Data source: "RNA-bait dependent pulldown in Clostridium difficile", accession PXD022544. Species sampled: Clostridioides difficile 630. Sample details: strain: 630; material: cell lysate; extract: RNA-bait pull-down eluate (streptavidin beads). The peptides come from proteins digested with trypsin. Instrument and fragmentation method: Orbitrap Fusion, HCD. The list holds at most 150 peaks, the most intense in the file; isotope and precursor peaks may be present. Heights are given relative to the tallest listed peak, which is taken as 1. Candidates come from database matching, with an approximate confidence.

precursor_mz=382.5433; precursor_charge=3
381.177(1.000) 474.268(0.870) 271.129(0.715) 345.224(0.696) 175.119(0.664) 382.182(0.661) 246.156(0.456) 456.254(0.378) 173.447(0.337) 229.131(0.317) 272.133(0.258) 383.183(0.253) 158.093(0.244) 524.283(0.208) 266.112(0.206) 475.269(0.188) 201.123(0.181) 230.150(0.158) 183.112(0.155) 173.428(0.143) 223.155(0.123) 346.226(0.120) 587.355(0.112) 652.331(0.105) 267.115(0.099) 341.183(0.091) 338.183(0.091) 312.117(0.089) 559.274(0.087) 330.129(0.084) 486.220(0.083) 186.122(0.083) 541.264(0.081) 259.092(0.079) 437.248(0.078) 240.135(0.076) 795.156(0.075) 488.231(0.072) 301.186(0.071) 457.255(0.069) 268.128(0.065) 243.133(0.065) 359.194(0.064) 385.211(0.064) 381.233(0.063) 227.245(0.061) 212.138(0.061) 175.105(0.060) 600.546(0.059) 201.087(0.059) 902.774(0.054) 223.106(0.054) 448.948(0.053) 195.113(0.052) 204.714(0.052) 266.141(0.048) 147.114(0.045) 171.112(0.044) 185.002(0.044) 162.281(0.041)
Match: TKEEALEVAR
P(correct): 0.99
Next best: -
Mods: none | Molecular formula: C48H84N14O18 | Monoisotopic mass: 1144.6088 Da | Mass error: -0.6 ppm | Explained intensity: 48% | Bond coverage: 8 of 9 | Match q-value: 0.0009 | Species: Clostridioides difficile | Residues whose order the peaks leave open: T1-K2
Interpreted peaks: 158.093 [y1-NH3], 171.112 [int(VA)], 175.119 [y1], 201.087 [int(EA)], 212.138 [b2-H2O], 229.131 [y2-NH3], 230.150 [b2], 243.133 [int(LE)], 246.156 [y2], 259.092 [int(EE)], 312.117 [int(EEA-H2O)], 330.129 [int(EEA)], 341.183 [b3-H2O], 345.224 [y3], 346.226 [y3 isotope], 359.194 [b3], 385.211 [y7-H2O^2], 456.254 [y4-H2O], 457.255 [y4-H2O isotope], 474.268 [y4], 475.269 [y4 isotope], 488.231 [b4], 541.264 [b5-H2O], 559.274 [b5], 587.355 [y5]